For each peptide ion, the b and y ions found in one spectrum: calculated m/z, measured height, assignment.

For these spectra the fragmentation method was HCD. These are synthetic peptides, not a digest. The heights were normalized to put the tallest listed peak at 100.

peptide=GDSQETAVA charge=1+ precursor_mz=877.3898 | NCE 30
189.123   20 = y2; 260.088   27 = b3; 388.146   34 = b4; 517.189   62 = b5; 618.237   31 = b6;
689.274   100 = b7; 788.342   41 = b8

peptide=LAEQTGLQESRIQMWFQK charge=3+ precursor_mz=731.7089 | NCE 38
147.113   71 = y1; 185.128   100 = b2; 275.171   29 = y2; 314.171   22 = b3; 422.240   51 = y3;
442.230   7 = b4; 608.319   25 = y4; 612.321   10 = y9 2+; 739.360   17 = y5; 740.872   8 = y11 2+;
825.925   15 = y13 2+; 867.418   9 = y6; 876.448   25 = y14 2+; 980.502   7 = y7; 1223.635   14 = y9;
1352.678   16 = y10; 1480.737   12 = y11

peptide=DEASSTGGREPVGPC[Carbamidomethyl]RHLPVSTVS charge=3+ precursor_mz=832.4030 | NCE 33
205.118   22 = y2; 245.077   100 = b2; 316.114   34 = b3; 403.146   10 = b4; 589.319   11 = y6;
626.827   3 = y11 2+; 817.920   5 = y15 2+; 828.873   11 = b16 2+; 897.403   43 = b17 2+; 952.992   12 = y18 2+;
953.945   99 = b18 2+; 990.412   11 = b10; 1002.471   5 = b19 2+; 1003.515   15 = y19 2+; 1047.031   20 = y20 2+;
1052.005   24 = b20 2+; 1090.547   32 = y21 2+; 1095.521   15 = b21 2+; 1126.066   23 = y22 2+; 1146.045   22 = b22 2+